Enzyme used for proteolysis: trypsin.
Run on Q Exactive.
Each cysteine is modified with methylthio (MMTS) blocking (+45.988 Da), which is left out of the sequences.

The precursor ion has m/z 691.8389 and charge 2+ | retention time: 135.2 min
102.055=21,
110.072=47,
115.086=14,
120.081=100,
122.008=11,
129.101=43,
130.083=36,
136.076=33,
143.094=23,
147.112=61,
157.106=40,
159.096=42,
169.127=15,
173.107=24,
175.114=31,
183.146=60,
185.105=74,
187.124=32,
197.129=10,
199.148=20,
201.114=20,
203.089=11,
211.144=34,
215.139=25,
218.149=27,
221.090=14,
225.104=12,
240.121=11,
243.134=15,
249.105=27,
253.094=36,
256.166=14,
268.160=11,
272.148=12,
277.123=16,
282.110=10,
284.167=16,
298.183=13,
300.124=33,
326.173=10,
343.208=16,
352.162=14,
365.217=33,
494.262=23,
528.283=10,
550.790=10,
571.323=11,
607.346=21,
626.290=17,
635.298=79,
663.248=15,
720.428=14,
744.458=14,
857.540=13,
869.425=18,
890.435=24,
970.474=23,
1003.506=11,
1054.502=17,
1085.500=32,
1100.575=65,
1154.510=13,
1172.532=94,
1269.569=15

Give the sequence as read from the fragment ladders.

A neutral mass of 1381.663 Da follows from the precursor at m/z 691.8389 with charge 2+.

y-ion ladder, read starting at the C-terminus, from H2O plus a proton (19.018):
y1 147.112: +128.094 = K
y2 218.149: +71.037 = A
y3 365.217: +147.068 = F
y4 494.262: +129.045 = E
y5 607.346: +113.084 = L/I
y6 720.428: +113.082 = L/I
y7 869.425: +148.997 = C(+45.99)
y8 970.474: +101.049 = T
y9 1085.500: +115.026 = D
y10 1172.532: +87.032 = S
From the last y ion to the intact peptide (MH+): 210.14 = a gap that fits L/I + P (order open)

b series | from N-terminus | start H+ (1.007):
b2 211.144: +210.137 = a gap that fits L/I + P (order open)
b ion 663.248: +452.104 = residues left unassigned

Reading, N- to C-terminus: {210.137}SDTCLLEFAK (unresolved stretches are given as masses). Each L may be isoleucine.

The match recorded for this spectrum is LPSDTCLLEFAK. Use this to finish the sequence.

LP accounts for the 210.137 gap (calc. 210.137).
Whole peptide: calculated 1381.662 Da, measured 1381.663.

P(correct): 99%
Fragment ions:
ion	m/z
E immonium	102.055
F immonium	120.081
y(1)-H2O	129.101
y(1)	147.112
b(2)	211.144
y(2)	218.149
y(3)	365.217
y(4)	494.262
y(5)	607.346
y(11)-H2O 2+	626.290
y(11) 2+	635.298
b(6)	663.248
y(6)	720.428
y(7)	869.425
y(8)	970.474
y(9)	1085.500
y(10)-H2O	1154.510
y(10)	1172.532